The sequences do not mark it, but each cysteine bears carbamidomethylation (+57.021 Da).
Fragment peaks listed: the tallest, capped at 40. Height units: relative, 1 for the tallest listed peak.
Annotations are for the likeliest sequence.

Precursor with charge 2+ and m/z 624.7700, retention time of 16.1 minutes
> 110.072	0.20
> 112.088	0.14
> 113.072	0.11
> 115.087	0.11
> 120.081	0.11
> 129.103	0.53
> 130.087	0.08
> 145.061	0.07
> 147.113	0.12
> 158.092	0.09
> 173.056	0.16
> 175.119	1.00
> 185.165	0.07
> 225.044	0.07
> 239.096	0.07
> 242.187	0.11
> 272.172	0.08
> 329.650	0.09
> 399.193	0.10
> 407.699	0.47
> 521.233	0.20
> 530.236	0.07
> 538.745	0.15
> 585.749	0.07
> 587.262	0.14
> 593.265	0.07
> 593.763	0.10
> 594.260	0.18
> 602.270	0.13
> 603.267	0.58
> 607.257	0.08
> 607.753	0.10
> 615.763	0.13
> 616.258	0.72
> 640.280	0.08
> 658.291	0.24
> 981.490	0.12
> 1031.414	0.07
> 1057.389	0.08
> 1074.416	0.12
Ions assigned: 175.119: y1, 616.258: precursor-NH3++, 407.699: y7++, 658.291: y6, 521.233: y5, 110.072: imm. H, 173.056: b1, 538.745: y9++, 112.088: imm. R-NH3, 615.763: precursor-H2O++, 1074.416: b9, 120.081: imm. F, 399.193: y7-NH3++, 158.092: y1-NH3, 329.650: y6++, 1057.389: b9-NH3, 640.280: y6-H2O, 145.061: a1, 530.236: y9-NH3++
Likeliest peptide: [Carbamyl]-EFDRHSGSDR, probability 99%
Modifications: carbamylation on the N-terminus
Calculated monoisotopic mass: 1247.5279 Da
Mass error: -2.0 ppm
Matched intensity: 58%
Bonds covered: 5 of 9
Protein match: SERPINE1 mRNA-binding protein 1 (SERBP1, Q8NC51)
Observed mass: 1247.525 Da
Order not shown by the fragments: F2-D3, S6-D9

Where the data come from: The sample was taken from Homo sapiens. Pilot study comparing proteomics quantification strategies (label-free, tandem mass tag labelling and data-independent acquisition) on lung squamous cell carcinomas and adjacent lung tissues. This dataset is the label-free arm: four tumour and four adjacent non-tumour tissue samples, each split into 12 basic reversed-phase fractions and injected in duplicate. Sample details: material: lung tissue; clinical group: lung squamous cell carcinoma tumor; method: label-free LC-MS/MS, Q Exactive, basic reversed-phase fractionation; fraction: bRPLC fraction 08. Digested with trypsin. The peptide ions were fragmented by HCD.